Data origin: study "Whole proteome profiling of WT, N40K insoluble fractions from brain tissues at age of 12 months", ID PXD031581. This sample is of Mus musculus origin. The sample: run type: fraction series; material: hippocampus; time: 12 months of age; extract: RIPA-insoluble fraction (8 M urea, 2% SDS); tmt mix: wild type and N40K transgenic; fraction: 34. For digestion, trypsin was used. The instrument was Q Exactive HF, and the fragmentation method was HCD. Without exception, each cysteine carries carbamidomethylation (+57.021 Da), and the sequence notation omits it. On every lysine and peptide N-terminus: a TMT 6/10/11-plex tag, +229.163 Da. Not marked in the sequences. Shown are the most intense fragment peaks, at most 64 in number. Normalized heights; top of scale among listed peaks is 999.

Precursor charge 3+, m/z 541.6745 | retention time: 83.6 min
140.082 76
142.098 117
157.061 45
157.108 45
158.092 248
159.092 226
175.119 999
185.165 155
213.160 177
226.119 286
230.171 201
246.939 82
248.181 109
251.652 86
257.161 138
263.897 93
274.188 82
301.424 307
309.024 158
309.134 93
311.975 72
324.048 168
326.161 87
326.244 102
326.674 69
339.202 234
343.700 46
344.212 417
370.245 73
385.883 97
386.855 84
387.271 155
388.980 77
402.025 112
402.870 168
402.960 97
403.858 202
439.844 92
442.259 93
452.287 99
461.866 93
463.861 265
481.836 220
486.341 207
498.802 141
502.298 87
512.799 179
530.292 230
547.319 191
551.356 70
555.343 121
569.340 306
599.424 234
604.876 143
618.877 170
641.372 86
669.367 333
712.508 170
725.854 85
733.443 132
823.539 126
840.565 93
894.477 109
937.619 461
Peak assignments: 175.119: y_1 | 274.188: y_2 | 387.271: y_3 | 486.341: y_4 | 599.424: y_5 | 712.508: y_6 | 840.565: y_7 | 937.619: y_8 | 344.212: b_1 | 530.292: b_2 | 343.700: b_3(2+) | 512.799: b_6(2+) | 569.340: b_7(2+) | 618.877: b_8(2+) | 157.108: y_1-18 | 158.092: y_1-17 | 257.161: y_2-17 | 370.245: y_3-17 | 823.539: y_7-17 | 669.367: b_3-17 | 894.477: b_5-17 | 502.298: a_2 | 185.165: internal LV-28 | 213.160: internal LV | 226.119: internal PQ | 326.244: internal LLV | 339.202: internal PQL | 452.287: internal PQLL | 551.356: internal PQLLV | 159.092: immonium W | 230.171: cleaved tag
Peptide call: NWRPQLLVLVR
Confidence in the match: 99%
Molecular formula: C73[13C]4H128N21[15N]O16
Error: +2.1 ppm
Cleavages seen: 10 of 10
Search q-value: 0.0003
Organism: Mus musculus
Neutral mass: 1622.002 Da
Order taken from the database: none